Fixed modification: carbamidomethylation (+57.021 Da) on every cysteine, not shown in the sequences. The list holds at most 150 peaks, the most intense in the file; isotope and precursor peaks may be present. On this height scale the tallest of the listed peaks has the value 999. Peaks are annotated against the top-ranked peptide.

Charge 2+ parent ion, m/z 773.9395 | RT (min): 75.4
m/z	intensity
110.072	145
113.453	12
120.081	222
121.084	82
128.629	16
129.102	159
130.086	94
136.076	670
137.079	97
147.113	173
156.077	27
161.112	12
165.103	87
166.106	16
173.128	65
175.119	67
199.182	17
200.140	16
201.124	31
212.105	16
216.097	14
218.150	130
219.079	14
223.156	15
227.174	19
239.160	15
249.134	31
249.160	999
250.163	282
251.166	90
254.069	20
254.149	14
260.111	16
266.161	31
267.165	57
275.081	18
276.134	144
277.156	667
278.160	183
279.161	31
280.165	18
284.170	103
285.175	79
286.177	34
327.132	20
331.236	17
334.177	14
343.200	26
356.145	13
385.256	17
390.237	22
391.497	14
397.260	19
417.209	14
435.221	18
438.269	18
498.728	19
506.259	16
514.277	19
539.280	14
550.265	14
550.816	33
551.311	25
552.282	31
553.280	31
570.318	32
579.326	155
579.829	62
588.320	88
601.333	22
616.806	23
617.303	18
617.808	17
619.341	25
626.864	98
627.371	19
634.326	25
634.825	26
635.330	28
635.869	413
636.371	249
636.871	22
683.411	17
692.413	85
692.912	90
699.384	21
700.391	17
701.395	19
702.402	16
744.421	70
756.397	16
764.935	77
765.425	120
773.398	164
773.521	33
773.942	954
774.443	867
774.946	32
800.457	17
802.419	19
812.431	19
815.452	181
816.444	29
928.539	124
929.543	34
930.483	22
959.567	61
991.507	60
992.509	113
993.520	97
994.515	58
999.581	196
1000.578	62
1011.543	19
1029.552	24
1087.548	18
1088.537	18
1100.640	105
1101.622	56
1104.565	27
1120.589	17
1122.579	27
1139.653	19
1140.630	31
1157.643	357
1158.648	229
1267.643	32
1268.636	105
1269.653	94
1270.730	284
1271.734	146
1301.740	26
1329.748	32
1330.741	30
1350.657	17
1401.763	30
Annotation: 147.113 = y1+ +K | 218.150 = y2+ +A | 331.236 = y3+ +I | 588.320 = y5+ +PC | 744.421 = y6+ +R | 815.452 = y7+ +A | 928.539 = y8+ +I | 999.581 = y9+ +A | 1100.640 = y10+ +T | 550.816 = y10++ | 1157.643 = y11+ +G | 579.326 = y11++ | 1270.730 = y12+ +L | 635.869 = y12++ | 692.413 = y13++ +L | 277.156 = b2+ +YL | 390.237 = b3+ +L | 619.341 = b6+ +GTA | 959.567 = b9+ +IAR | 1329.748 = b12+ +PCI | 129.102 = y1-H2O+ | 130.086 = y1-NH3+ | 200.140 = y2-H2O+ | 201.124 = y2-NH3+ | 1139.653 = y11-H2O+ | 1140.630 = y11-NH3+ | 570.318 = y11-H2O++ | 626.864 = y12-H2O++ | 683.411 = y13-H2O++ | 601.333 = b6-H2O+ | 249.160 = a2+ | 1301.740 = a12+ | 764.935 = parent-H2O++ | 765.425 = parent-NH3++ | 773.942 = parent++ | 199.182 = internal LL-CO | 227.174 = internal LL | 286.177 = internal TAI | 343.200 = internal LGTA | 136.076 = imm. Y | 137.079 = imm. Y 13C | 250.163 = a2+ 13C | 251.166 = a2+ 13C2 | 278.160 = b2+ 13C | 279.161 = b2+ 13C2 | 579.829 = y11++ 13C | 627.371 = y12-H2O++ 13C | 636.371 = y12++ 13C | 636.871 = y12++ 13C2 | 692.912 = y13++ 13C | 774.443 = parent++ 13C | 774.946 = parent++ 13C2 | 929.543 = y8+ 13C | 1000.578 = y9+ 13C | 1158.648 = y11+ 13C | 1271.734 = y12+ 13C | 1330.741 = b12+ 13C
Candidate: YLLGTAIARPCIAK, 0.99
Matched intensity: 75% | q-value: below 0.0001

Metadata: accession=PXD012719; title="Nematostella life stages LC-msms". Organism of origin: Nematostella vectensis. The digestion used trypsin. Mass spectrometer: Q Exactive. Fragmentation method: HCD.